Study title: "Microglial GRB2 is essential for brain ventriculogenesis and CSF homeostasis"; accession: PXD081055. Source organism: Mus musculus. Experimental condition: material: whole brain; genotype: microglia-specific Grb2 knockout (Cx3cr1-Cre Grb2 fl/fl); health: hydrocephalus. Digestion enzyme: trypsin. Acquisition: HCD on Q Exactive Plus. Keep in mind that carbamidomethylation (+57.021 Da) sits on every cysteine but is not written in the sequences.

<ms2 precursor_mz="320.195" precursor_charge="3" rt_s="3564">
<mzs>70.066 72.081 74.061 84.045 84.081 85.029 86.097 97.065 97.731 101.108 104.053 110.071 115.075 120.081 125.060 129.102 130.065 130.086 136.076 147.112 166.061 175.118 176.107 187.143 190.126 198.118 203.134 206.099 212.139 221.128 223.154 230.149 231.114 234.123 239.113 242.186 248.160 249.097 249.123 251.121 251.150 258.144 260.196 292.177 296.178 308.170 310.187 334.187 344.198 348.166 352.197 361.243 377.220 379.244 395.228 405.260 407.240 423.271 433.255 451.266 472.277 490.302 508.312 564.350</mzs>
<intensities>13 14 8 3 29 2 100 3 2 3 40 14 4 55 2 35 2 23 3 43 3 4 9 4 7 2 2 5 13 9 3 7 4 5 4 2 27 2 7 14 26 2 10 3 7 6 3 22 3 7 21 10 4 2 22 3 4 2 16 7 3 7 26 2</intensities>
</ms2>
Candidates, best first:
1. LHTVLFTK [99%]
Modifications: none | Theoretical neutral mass: 957.5648 Da | Bonds covered: 6 of 7 | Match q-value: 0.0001 | Organism: Mus musculus | Observed mass: 957.563 Da
Peak identities: 147.112 (y1) | 74.061 (y1^2) | 248.160 (y2) | 395.228 (y3) | 198.118 (y3^2) | 508.312 (y4) | 203.134 (y5^3) | 251.150 (b2) | 352.197 (b3) | 451.266 (b4) | 564.350 (b5) | 129.102 (y1-H2O) | 130.086 (y1-NH3) | 230.149 (y2-H2O) | 377.220 (y3-H2O) | 490.302 (y4-H2O) | 334.187 (b3-H2O) | 433.255 (b4-H2O) | 223.154 (a2) | 423.271 (a4) | 221.128 (int FT-CO) | 231.114 (int FT-H2O) | 239.113 (int HT) | 249.123 (int FT) | 72.081 (Imm-V) | 84.081 (Imm-K-NH3) | 86.097 (Imm-L/I) | 101.108 (Imm-K) | 110.071 (Imm-H) | 120.081 (Imm-F)